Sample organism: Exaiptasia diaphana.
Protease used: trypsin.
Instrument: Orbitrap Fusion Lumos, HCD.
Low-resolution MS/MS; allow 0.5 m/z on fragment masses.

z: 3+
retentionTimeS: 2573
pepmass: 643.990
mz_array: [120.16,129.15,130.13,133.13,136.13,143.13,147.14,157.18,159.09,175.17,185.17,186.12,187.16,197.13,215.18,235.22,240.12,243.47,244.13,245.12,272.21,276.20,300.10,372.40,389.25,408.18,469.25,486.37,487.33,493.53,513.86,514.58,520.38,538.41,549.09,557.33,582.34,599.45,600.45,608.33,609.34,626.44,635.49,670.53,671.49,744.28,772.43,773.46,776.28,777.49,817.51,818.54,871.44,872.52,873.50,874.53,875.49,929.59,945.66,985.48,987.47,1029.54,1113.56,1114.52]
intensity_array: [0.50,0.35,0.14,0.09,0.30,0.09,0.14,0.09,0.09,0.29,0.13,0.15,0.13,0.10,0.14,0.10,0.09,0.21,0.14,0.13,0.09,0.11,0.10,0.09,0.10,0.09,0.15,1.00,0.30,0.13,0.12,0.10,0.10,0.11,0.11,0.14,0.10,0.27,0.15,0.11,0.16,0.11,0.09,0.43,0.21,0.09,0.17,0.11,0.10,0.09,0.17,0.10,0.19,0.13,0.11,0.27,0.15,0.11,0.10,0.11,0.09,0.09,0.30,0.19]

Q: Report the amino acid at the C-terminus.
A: Arginine, R.

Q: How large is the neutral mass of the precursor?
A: Multiplying (m/z − 1.00728) by 3 gives a neutral mass of 1928.948 Da.

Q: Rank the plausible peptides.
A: SQNAHAYVNAGFAIPVDR
ID confidence: 99%

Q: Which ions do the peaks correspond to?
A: y4 at 486.37 | imm. F at 120.16 | y6 at 670.53 | b11 at 1113.56 | imm. Y at 136.13 | y4 13C at 487.33 | y1 at 175.17 | y8 at 874.53 | y5 at 599.45 | y6 13C at 671.49 | b11 13C at 1114.52 | b8 at 871.44 | b7 at 772.43 | y7 at 817.51 | b6 at 609.34 | y8 13C at 875.49 | y4-17 at 469.25 | b11^2 at 557.33 | b9^2 at 493.53 | b8 13C at 872.52 | b7 13C at 773.46 | b5 at 538.41 | b9 at 985.48 | y3 at 389.25 | y7 13C at 818.54 | y5-17 at 582.34 | y9 at 945.66 | y1-18 at 157.18 | y2-18 at 272.21

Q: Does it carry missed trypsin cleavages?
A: There are none.

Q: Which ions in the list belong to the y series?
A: y1, y3, y4, y5, y6, y7, y8 and y9.

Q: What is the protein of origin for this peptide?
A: FAD-binding PCMH-type domain-containing protein (A0A913X1S1), residues 414 to 431; it is shared, with other genes numbering 1.

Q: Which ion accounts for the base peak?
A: Ion y4 is the peak at m/z 486.37: the last 4 residues (PVDR), charge 1+.